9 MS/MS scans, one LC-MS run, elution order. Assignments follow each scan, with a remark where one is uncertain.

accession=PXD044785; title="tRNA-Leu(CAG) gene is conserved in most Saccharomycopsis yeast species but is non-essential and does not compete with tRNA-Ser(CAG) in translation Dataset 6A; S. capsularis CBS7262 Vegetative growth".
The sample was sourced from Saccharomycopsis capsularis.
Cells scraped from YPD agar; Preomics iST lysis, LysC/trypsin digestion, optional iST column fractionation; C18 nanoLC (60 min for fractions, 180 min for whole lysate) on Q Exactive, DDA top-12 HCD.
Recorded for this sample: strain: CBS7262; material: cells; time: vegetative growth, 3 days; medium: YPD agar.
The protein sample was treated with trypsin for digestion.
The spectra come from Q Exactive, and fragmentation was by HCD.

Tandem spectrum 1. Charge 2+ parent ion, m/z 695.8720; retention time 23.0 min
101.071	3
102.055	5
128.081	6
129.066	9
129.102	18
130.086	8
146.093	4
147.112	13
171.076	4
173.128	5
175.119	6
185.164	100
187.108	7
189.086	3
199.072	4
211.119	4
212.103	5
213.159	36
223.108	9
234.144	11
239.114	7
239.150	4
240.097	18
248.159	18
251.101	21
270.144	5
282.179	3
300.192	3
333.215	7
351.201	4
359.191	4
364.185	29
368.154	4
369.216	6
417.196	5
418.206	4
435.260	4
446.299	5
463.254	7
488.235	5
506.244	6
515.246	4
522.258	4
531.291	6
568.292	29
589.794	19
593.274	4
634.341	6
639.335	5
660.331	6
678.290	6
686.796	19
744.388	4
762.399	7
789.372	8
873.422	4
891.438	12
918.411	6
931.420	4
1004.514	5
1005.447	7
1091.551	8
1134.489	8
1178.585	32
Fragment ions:
147.112  y1 +K
234.144  y2 +S
506.244  y4 +EE[Methyl]
634.341  y5 +K
762.399  y6 +Q
891.438  y7 +E
1004.514  y8 +I
1091.551  y9 +S
1178.585  y10 +S
589.794  y10²⁺
639.335  y11²⁺ +V
213.159  b2 +IV
300.192  b3 +S
129.102  y1-H2O
130.086  y1-NH3
359.191  y3-H2O
488.235  y4-H2O
744.388  y6-H2O
873.422  y7-H2O
282.179  b3-H2O
369.216  b4-H2O
185.164  a2
187.108  internal VS
417.196  internal SSIE
515.246  internal EQKE
101.071  Q immonium
102.055  E immonium
ID: IVSSIEQKEE[Methyl]SK
Confidence: leaning, 75%
Close rivals: IVSSIEQKE[Methyl]ESK [doubtful, 10%]
The site of the modification is ambiguous.
Source protein: 14-3-3 family protein (DASC09_063320, A0AAV5QVW4)

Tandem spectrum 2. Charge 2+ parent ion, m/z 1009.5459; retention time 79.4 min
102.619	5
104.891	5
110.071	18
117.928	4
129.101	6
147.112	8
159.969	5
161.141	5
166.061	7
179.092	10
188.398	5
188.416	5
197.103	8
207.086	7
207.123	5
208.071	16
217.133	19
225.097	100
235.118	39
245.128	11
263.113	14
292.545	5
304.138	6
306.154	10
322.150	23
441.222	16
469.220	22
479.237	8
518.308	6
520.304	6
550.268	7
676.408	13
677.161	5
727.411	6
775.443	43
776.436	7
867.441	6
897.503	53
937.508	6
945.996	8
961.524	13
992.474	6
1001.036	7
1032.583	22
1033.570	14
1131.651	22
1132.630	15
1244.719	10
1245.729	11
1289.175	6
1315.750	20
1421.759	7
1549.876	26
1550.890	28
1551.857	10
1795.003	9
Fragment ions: nothing assigned
ID: unknown

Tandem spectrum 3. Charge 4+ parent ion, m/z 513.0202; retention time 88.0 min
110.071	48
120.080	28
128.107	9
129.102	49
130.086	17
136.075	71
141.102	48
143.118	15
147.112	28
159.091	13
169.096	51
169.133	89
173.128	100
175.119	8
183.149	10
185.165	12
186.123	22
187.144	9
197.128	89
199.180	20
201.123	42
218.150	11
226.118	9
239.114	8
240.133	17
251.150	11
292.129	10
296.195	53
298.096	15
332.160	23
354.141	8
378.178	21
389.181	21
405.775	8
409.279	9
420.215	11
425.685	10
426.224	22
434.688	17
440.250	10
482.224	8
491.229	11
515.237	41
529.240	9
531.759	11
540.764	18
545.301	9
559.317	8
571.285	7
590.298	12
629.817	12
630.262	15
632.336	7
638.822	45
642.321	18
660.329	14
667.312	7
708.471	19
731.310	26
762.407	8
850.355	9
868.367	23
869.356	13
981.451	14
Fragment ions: nothing assigned
ID: unidentified

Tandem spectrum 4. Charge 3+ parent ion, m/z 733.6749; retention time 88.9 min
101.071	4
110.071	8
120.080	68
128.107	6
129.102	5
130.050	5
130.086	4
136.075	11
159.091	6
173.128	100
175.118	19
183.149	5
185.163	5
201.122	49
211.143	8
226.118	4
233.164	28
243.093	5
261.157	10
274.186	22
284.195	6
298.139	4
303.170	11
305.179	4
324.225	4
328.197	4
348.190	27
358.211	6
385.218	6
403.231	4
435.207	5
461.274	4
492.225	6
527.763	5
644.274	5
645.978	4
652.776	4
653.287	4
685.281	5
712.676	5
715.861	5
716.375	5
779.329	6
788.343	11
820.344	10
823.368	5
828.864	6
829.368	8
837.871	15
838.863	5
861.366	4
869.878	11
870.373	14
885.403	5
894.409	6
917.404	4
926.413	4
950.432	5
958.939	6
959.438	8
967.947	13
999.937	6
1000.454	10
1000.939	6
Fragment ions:
175.118  y1 +R
274.186  y2 +V
403.231  y3 +E
820.344  y14²⁺
869.878  y15²⁺ +V
926.413  y16²⁺ +I
999.937  y17²⁺ +F
201.122  b2 +SI
348.190  b3 +F
461.274  b4 +I
385.218  y3-H2O
788.343  y14-CH4SO²⁺
837.871  y15-CH4SO²⁺
861.366  y15-NH3²⁺
917.404  y16-H2O²⁺
967.947  y17-CH4SO²⁺
173.128  a2
233.164  internal IF-CO
261.157  internal IF
101.071  Q immonium
110.071  H immonium
120.080  F immonium
870.373  y15²⁺ iso1
ID: SIFIVGVDNVSSQQM[Oxidation]HEVR with a calcium ion in place of two protons (+37.947 Da); the site is not settled
Confidence: tentative, 40%

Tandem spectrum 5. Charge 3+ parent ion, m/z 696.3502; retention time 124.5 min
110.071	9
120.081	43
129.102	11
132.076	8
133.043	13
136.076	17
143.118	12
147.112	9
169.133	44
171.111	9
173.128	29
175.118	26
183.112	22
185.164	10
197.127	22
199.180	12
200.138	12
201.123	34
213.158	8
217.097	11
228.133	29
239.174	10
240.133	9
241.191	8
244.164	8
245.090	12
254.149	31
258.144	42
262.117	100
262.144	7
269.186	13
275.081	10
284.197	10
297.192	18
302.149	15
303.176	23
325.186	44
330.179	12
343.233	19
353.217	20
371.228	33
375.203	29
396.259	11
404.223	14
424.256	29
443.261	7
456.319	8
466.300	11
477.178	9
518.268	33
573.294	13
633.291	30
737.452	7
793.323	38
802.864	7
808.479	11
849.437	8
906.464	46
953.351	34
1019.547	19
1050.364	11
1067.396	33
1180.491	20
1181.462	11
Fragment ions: nothing assigned
ID: no peptide assigned

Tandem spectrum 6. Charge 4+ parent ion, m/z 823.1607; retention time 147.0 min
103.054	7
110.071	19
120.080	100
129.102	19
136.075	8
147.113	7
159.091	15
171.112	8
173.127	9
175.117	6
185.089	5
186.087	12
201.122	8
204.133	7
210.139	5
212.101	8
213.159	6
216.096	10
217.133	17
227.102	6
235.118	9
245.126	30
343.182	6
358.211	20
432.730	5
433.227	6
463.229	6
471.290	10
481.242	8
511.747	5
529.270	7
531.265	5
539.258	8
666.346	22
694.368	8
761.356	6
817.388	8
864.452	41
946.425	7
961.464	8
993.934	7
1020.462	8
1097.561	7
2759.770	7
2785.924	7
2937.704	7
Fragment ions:
147.113  y1 +K
204.133  y2 +G
666.346  y6
864.452  y8 +PT
432.730  y8²⁺
245.126  b2 +PF
358.211  b3 +L
471.290  b4 +L
961.464  b9
129.102  y1-H2O
1097.561  b11-H2O
217.133  a2
173.127  internal LS-CO
186.087  internal AN
201.122  internal LS
216.096  internal TN
235.118  internal PH
463.229  internal PHLD
110.071  H immonium
120.080  F immonium
ID: PFLLSM[Oxidation]ANAGPDTNGSQFFITTVPTPHLDGK
Confidence: fairly confident, 90%
Intensity explained: 67% | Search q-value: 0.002 | Source protein: peptidylprolyl isomerase (DASC09_007660, A0AAV5QFD7) | Residues the ladder does not order: P1-F2, S5-A9, G10-V23, P24-T25, P26-D29

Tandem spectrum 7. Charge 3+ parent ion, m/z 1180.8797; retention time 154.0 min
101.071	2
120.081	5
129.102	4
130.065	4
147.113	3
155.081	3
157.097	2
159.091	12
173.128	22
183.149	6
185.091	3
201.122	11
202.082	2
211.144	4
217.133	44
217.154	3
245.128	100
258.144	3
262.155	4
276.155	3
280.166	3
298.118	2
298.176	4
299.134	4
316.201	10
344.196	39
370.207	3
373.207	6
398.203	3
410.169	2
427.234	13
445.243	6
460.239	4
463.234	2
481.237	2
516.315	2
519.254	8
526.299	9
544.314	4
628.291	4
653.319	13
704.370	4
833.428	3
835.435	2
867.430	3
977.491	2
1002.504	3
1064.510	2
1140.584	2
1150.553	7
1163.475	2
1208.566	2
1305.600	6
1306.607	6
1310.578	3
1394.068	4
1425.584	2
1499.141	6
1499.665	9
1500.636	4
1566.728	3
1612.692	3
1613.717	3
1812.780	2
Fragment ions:
147.113  y1 +K
276.155  y2 +E
519.254  y4 +GW
704.370  y5 +K[Carbamidomethyl]
867.430  y6 +Y
1150.553  y8 +PW
1310.578  y9 +C[Carbamidomethyl]
1612.692  y12 +STN
1812.780  y14 +EA
1499.141  y25²⁺
201.122  b2 +TV
298.176  b3 +P
445.243  b4 +F
544.314  b5 +V
129.102  y1-H2O
258.144  y2-H2O
1613.717  y27-NH3²⁺
280.166  b3-H2O
427.234  b4-H2O
526.299  b5-H2O
173.128  a2
516.315  a5
344.196  internal VPF
120.081  F immonium
159.091  W immonium
ID: TVPFVPISGWNGDNMIEASTNC[Carbamidomethyl]PWYK[Carbamidomethyl]GWEK
Confidence: tentative, 40%

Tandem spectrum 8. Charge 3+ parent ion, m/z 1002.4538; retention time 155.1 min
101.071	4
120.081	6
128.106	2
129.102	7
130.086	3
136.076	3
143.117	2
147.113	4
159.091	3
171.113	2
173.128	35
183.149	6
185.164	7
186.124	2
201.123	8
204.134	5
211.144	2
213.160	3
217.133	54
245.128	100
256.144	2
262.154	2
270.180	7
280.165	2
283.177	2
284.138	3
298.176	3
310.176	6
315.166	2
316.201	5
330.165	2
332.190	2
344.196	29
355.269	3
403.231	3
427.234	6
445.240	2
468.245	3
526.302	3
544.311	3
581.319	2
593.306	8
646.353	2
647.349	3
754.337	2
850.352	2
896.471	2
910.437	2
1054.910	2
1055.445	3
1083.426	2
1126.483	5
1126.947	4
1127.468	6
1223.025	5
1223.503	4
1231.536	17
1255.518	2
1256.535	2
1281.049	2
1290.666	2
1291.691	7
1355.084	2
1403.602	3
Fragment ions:
147.113  y1 +K
310.176  y2 +Y
593.306  y4 +PW
1055.445  y8
1126.483  y9 +A
1255.518  y10 +E
1231.536  y21²⁺
1281.049  y22²⁺ +V
201.123  b2 +TV
298.176  b3 +P
445.240  b4 +F
544.311  b5 +V
129.102  y1-H2O
130.086  y1-NH3
850.352  y6-NH3
1223.025  y21-NH3²⁺
280.165  b3-H2O
427.234  b4-H2O
526.302  b5-H2O
173.128  a2
270.180  a3
344.196  internal VPF
120.081  F immonium
136.076  Y immonium
159.091  W immonium
ID: TVPFVPISGWNGDNMIEASTNC[Carbamidomethyl]PWYK with a sodium ion in place of a proton (+21.982 Da) (unlocalised)
Confidence: tentative, 40%

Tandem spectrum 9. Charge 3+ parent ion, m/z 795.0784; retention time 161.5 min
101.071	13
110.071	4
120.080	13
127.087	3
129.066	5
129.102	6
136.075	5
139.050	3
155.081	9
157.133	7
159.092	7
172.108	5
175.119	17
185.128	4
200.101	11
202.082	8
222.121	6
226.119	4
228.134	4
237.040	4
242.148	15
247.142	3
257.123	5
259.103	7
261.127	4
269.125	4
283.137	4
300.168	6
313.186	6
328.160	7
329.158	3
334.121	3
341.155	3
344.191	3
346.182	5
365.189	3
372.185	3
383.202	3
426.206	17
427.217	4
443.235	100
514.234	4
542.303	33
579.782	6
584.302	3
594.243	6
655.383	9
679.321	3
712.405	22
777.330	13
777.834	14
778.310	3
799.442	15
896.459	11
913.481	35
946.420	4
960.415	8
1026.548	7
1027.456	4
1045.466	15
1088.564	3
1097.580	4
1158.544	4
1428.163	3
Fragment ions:
175.119  y1 +R
346.182  y3 +GN
443.235  y4 +P
222.121  y4²⁺
129.066  b2 +GA
200.101  b3 +A
257.123  b4 +G
328.160  b5 +A
514.234  b6 +W
329.158  y3-NH3
426.206  y4-NH3
101.071  a2
172.108  a3
300.168  a5
269.125  internal PGN
313.186  internal LQA
159.092  W immonium
ID: GAAGAWMLDGVLQALN[Deamidated]SGIIPGNR picked at isotope +1
Confidence: tentative, 45%
Close rivals: GAAGAWMLDGVLQ[Deamidated]ALNSGIIPGNR picked at isotope +1 [doubtful, 25%]; GAAGAWMLDGVLQALNSGIIPGNR picked at isotope +2 [doubtful, 5%]
The extra dalton could be deamidation or an isotope peak.